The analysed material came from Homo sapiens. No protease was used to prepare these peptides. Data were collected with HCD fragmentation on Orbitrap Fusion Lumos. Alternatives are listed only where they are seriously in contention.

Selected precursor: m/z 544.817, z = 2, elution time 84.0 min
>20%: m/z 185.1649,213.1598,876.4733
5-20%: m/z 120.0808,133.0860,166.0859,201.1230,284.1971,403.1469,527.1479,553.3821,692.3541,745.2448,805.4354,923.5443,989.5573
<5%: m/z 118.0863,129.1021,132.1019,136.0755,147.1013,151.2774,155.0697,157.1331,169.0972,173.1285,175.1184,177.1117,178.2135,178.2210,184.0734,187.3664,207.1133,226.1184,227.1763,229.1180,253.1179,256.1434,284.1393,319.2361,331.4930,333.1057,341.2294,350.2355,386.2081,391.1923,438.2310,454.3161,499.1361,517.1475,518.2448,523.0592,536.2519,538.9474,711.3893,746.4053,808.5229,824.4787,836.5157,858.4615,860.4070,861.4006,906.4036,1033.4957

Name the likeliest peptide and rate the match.
VLALRPWSF
P(correct): 99%

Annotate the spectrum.
y7 876.47
a2 185.16
b2 213.16
y8 989.56
y6 805.44
Imm-F 120.08
y5 692.35
b5 553.38
y1 166.09
b8 923.54
b3 284.20
b7 836.52
internal ALR 341.23
y4 536.25
y2 253.12
internal PW 284.14
internal PW-CO 256.14
y7-H2O 858.46
a7 808.52
internal LALR 454.32
y4-H2O 518.24

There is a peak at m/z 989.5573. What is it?
The ion observed at m/z 989.5573 is y8. It represents the last 8 residues (LALRPWSF), charge 1+.

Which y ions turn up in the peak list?
y1, y2, y4, y5, y6, y7 and y8.

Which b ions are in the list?
b2, b3, b5, b7 and b8.